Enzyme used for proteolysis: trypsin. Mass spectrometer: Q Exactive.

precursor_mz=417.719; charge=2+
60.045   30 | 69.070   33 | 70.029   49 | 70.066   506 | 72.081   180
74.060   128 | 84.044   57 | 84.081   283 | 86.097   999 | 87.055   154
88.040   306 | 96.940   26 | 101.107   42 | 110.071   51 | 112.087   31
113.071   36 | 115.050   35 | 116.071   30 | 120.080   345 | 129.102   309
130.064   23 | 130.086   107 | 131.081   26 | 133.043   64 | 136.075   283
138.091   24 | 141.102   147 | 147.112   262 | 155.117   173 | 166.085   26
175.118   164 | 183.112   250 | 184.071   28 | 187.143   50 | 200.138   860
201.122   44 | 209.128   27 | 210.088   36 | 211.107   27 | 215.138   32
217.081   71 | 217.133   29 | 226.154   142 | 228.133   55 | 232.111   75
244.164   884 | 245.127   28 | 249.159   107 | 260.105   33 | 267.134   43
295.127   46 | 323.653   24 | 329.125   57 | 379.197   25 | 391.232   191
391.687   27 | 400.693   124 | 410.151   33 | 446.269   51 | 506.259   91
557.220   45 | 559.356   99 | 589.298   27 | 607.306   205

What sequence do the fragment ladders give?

The neutral mass calculated from the precursor m/z 417.719 and charge 2+ is 833.423 Da.

y ladder, read from the C-terminal end, beginning with water plus a proton (19.018):
y1 147.112: +128.094 = K
y2 244.164: +97.052 = P
y3 391.232: +147.068 = F
y4 506.259: +115.027 = D
y5 607.306: +101.047 = T
How far from the last y ion to MH+? 227.12 = a gap that could be A + R, or L/I + N, or Q + V

Putting the steps together: [227.12 Da]TDFPK. This is not a full sequence.

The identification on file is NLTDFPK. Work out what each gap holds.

NL accounts for the 227.12 gap (calc. 227.127).
Total: 833.428 Da calculated, 833.423 Da from the precursor.

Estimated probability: 99%
Matched peaks: imm(L/I) at 86.097, y2 at 244.164, a2 at 200.138, imm(P) at 70.066, imm(F) at 120.080, y1-H2O at 129.102, imm(D) at 88.040, imm(K-NH3) at 84.081, y1 at 147.112, y5 at 607.306, y3 at 391.232, a1 at 87.055, y2-H2O at 226.154, imm(T) at 74.060, y1-NH3 at 130.086, y4 at 506.259, TD internal at 217.081, b2 at 228.133, LT-CO internal at 187.143, imm(K) at 101.107, LT internal at 215.138, FP-CO internal at 217.133, FP internal at 245.127, y5-H2O at 589.298, b2-NH3 at 211.107